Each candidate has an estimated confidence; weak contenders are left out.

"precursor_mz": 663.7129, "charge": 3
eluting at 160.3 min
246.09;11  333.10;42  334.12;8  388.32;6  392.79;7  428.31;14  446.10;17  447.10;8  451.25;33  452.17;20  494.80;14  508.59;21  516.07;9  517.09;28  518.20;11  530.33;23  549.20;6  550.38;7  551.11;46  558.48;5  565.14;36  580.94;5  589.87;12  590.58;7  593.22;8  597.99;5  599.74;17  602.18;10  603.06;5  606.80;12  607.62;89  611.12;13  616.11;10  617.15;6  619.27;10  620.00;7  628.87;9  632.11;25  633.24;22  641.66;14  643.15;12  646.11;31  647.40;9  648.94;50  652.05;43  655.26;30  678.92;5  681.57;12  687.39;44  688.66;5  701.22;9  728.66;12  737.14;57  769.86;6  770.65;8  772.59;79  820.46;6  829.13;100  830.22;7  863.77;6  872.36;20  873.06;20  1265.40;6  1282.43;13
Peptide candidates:
1. [TMTpro]-ALIVTADANEAVALSAR: 90%
Mass error: -2.9 ppm
Matched intensity: 41%
Backbone bonds with an ion: 10 of 16
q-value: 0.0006
Residues the ladder does not order: A1-I3, T5-D7, N9-E10, A16-R17
Assigned peaks:
246.09;11[y2+]  333.10;42[y3+]  334.12;8[?]  388.32;6[?]  392.79;7[?]  428.31;14[?]  446.10;17[y4+]  447.10;8[?]  451.25;33[?]  452.17;20[?]  494.80;14[b7++]  508.59;21[?]  516.07;9[?]  517.09;28[y5+]  518.20;11[y5+ isotope]  530.33;23[b8++]  549.20;6[?]  550.38;7[?]  551.11;46[?]  558.48;5[?]  565.14;36[?]  580.94;5[?]  589.87;12[?]  590.58;7[?]  593.22;8[?]  597.99;5[?]  599.74;17[?]  602.18;10[b3+]  603.06;5[?]  606.80;12[?]  607.62;89[?]  611.12;13[?]  616.11;10[y6+]  617.15;6[?]  619.27;10[?]  620.00;7[?]  628.87;9[?]  632.11;25[?]  633.24;22[?]  641.66;14[?]  643.15;12[?]  646.11;31[?]  647.40;9[?]  648.94;50[?]  652.05;43[b10++]  655.26;30[?]  678.92;5[?]  681.57;12[?]  687.39;44[y7+ or b11++]  688.66;5[?]  701.22;9[b4+]  728.66;12[?]  737.14;57[b12++]  769.86;6[?]  770.65;8[?]  772.59;79[b13++]  820.46;6[?]  829.13;100[b14++]  830.22;7[?]  863.77;6[?]  872.36;20[b15++]  873.06;20[?]  1265.40;6[?]  1282.43;13[?]

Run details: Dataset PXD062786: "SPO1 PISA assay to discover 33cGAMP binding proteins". The analysed material came from Bacillus phage SPO1. The study asks which proteins in Bacillus phage SPO1-infected cell lysate bind the bacterial immune signal 3′3′-cGAMP, as part of discovering the anti-CBASS protein Acb4. Lysates were incubated with buffer, 3′3′-cGAMP or 3′3′-cGG, heated across a temperature gradient, and the soluble proteins were compared by TMT-multiplexed proteome integral solubility alteration (PISA) proteomics. Sample conditions: material: phage-infected cell lysate; extract: soluble protein after heat treatment (PISA); multiplexed conditions: buffer control, 3′3′-cGAMP 200 µM, 3′3′-cGG 200 µM; heat gradient 48–58 °C. Proteolytic enzyme: trypsin. Precursors were fragmented using CID; instrument: Orbitrap Eclipse. The fragment scans are low resolution (about ±0.5 m/z).